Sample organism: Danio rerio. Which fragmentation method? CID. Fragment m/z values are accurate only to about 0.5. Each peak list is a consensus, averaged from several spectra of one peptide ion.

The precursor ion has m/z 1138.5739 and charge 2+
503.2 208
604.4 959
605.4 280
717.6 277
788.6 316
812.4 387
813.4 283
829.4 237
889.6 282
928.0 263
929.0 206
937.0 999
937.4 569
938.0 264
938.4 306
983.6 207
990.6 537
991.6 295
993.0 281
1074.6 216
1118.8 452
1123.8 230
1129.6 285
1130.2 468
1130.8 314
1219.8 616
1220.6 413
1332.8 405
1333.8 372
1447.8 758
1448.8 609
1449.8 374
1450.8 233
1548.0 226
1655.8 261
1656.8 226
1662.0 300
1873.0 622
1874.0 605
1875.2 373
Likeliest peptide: GAFQPDNVDLTQTTAITNELK (0.99)
Mods: none
Molecular formula: C98H158N26O36
Monoisotopic mass: 2275.1332 Da
Explained intensity: 67%
Bonds covered: 12 of 20
Order not shown by the fragments: G1-A2, F3-Q4, P5-V8, N18-K21
Assignments: 503.2 = y4; 604.4 = y5; 717.6 = y6; 788.6 = y7; 889.6 = y8; 990.6 = y9; 1118.8 = y10; 1219.8 = y11; 1332.8 = y12; 1447.8 = y13; 1873.0 = y17; 937.0 = y17²⁺; 1074.6 = y19²⁺; 829.4 = b8; 928.0 = y17-H2O²⁺; 812.4 = b8-NH3; 1655.8 = b16-NH3; 1129.6 = prec-H2O²⁺; 605.4 = y5 isotope; 991.6 = y9 isotope; 1333.8 = y12 isotope; 1448.8 = y13 isotope; 1656.8 = b16-NH3 isotope; 1874.0 = y17 isotope